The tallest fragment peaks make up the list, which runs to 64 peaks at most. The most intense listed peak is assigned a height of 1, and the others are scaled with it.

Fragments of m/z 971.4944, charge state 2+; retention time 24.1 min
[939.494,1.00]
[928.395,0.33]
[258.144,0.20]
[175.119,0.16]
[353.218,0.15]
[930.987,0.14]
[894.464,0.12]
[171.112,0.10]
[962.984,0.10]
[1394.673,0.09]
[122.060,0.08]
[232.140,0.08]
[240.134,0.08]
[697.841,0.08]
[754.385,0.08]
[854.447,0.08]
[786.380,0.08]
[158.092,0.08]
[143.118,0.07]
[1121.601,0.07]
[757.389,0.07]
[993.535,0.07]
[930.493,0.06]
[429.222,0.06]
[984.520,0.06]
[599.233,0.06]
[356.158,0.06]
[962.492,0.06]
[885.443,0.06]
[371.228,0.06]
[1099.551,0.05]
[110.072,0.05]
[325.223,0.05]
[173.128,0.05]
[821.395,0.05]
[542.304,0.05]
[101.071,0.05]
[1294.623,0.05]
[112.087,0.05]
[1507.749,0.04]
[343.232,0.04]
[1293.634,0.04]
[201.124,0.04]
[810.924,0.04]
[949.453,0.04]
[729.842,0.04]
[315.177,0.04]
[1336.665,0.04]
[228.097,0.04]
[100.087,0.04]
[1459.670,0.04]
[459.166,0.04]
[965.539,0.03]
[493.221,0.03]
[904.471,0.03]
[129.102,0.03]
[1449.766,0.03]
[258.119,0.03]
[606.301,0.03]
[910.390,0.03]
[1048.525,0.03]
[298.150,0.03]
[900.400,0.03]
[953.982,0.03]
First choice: GLSILTH[+57.0215]DVQSQLNM[+15.9949]GR - 70%; something unlisted - 30%
Precursor neutral mass: 1940.974 Da
Interpreted peaks: {"Imm-Q": 101.071, "Imm-H": 110.072, "Imm-R-17": 112.087, "a2": 143.118, "y1-17": 158.092, "b2": 171.112, "y1": 175.119, "y2": 232.140, "b3-18": 240.134, "b3": 258.144, "y3-64": 315.177, "a4": 343.232, "b4-18": 353.218, "b4": 371.228, "y4-64": 429.222, "y4": 493.221, "y5-64": 542.304, "y5": 606.301, "y12-64^2+": 697.841, "y12^2+": 729.842, "y13-64^2+": 754.385, "y7-64": 757.389, "y13^2+": 786.380, "y7": 821.395, "b8": 894.464, "p-64^2+": 939.494, "y8": 949.453, "p-18^2+": 962.492, "p-17^2+": 962.984, "a9": 965.539, "y9-64": 984.520, "b9": 993.535, "y9": 1048.525, "y10-64": 1099.551, "b10": 1121.601, "y11-64": 1293.634, "y12-64": 1394.673, "b13": 1449.766}

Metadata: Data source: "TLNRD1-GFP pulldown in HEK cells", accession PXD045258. The sample was sourced from Homo sapiens. Sample details: strain: HEK293T; material: cell lysate; genotype: transient expression of GFP-TLNRD1; treatment: GFP-TLNRD1 bait; medium: DMEM with 10% fetal bovine serum; extract: GFP-Trap pulldown. Proteins were subjected to digestion with trypsin. The peptide ions were fragmented by HCD; the mass spectrometer was Orbitrap Fusion Lumos.